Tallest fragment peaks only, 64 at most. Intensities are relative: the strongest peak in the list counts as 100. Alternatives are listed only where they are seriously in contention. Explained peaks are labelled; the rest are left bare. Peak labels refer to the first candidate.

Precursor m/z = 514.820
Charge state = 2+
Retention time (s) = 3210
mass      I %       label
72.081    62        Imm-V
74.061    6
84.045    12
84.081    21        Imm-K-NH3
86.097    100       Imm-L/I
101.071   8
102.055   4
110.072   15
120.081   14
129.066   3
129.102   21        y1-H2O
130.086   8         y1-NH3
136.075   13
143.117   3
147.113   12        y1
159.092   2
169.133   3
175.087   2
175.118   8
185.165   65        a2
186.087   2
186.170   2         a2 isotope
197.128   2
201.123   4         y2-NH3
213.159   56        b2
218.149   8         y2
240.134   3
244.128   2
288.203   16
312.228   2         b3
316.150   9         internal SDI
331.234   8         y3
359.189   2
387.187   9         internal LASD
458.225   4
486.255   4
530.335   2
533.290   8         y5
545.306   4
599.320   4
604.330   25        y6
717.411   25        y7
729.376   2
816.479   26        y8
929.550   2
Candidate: VLVLASDIAK
ID confidence: 0.99
Other candidates: none
Elemental formula: C47H85N11O14
Theoretical neutral mass: 1027.6277 Da
Bonds covered: 7 of 9
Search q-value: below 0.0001
Source protein: Hydroxymethylglutaryl-CoA synthase (IGS65_003480, A0AAX1K430)
Protein positions: 133-142
Taxon: Streptococcus mutans

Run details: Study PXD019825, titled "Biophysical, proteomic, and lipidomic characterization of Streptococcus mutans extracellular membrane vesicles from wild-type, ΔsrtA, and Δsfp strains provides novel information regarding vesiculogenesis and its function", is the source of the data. Sample: Streptococcus mutans serotype C. Recorded for this sample: material: cytoplasmic membrane; medium: Terleckyj defined medium; genotype: srtA deletion. The proteins were cleaved with trypsin. Spectra were acquired on Q Exactive HF.